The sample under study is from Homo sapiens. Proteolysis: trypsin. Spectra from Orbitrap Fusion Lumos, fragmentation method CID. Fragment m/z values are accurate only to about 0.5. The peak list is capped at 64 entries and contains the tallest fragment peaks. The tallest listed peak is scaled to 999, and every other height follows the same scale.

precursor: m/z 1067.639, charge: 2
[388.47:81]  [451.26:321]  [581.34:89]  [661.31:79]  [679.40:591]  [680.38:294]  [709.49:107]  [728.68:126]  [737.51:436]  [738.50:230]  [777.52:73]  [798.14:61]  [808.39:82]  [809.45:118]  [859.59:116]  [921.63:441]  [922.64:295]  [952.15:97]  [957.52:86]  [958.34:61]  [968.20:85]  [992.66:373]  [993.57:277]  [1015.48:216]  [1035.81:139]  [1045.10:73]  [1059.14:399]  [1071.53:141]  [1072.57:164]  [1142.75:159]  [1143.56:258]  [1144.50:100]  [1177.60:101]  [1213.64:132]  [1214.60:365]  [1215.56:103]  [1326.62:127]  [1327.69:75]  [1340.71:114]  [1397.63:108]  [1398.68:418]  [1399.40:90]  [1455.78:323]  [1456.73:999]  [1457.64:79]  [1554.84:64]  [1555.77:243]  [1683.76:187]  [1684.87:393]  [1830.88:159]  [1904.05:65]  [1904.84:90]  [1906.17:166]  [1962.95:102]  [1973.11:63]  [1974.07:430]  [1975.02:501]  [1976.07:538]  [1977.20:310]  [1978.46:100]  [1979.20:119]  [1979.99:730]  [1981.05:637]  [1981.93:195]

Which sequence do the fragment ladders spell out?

The precursor is at m/z 1067.639, its charge is 2+, and its neutral mass is 2133.263 Da.

Starting from water plus a proton (19.018), the y series reads from the C-terminus:
y1 451.26: +432.24 = K(+304.21)
y3 679.40: +228.14 = possibly D + L/I, or E + V, or M + P, or N + N (order not shown)
y5 957.52: +278.12 = possibly C(+45.99) + E, or D + Y, or F + M, or M + M(+15.99) (order not shown)
y(n) 1071.53: +114.01 = a gap consistent with N, or G + G
y(n) 1142.75: +71.22 = A
y(n) 1213.64: +70.89 = A
y(n) 1326.62: +112.98 = L/I
y(n) 1397.63: +71.01 = A
What is left from the last y ion to MH+: 736.64 = K(+304.21) with the terminal +304.21

Reading the b ions from the N-terminus, with a proton (1.007) as the start:
b1 737.51: +736.50 = K(+304.21) with the terminal +304.21
b2 808.39: +70.88 = A
b3 921.63: +113.24 = L/I
b4 992.66: +71.03 = A
b(n) 1177.60: +184.94 = possibly A + N, or G + Q (order not shown)
b(n) 1340.71: +163.11 = Y
b(n) 1455.78: +115.07 = D
b(n) 1554.84: +99.06 = V
Mass difference, last b ion to MH+ minus H2O: 561.42 = possibly E + K(+304.21) (order not shown)

Given the precursor mass, the b ion at 1554.84 and the y ion at 451.26 break bonds that are 129.18 apart: E

Result: [+304.2071]-K[+304.2071]ALAA<114.01>YDVEK[+304.2071], incomplete where a mass is shown. I and L are not distinguished.

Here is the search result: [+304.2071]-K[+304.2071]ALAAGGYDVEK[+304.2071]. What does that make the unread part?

Gap 114.01 -> GG (114.043)
The peptide's calculated mass is 2133.262 Da.

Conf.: 0.99
Ions assigned: y1 at 451.26 | y3-H2O at 661.31 | y3 at 679.40 | y3 M+1 at 680.38 | a1 at 709.49 | b9++ at 728.68 | b1 at 737.51 | b1 M+1 at 738.50 | y4-NH3 at 777.52 | b2 at 808.39 | b3 at 921.63 | b3 M+1 at 922.64 | y5 at 957.52 | y5 M+1 at 958.34 | b4 at 992.66 | b4 M+1 at 993.57 | a5 at 1035.81 | y7 at 1071.53 | y8 at 1142.75 | b7 at 1177.60 | y9 at 1213.64 | y10 at 1326.62 | y10 M+1 at 1327.69 | b8 at 1340.71 | y11 at 1397.63 | b9 at 1455.78 | b10 at 1554.84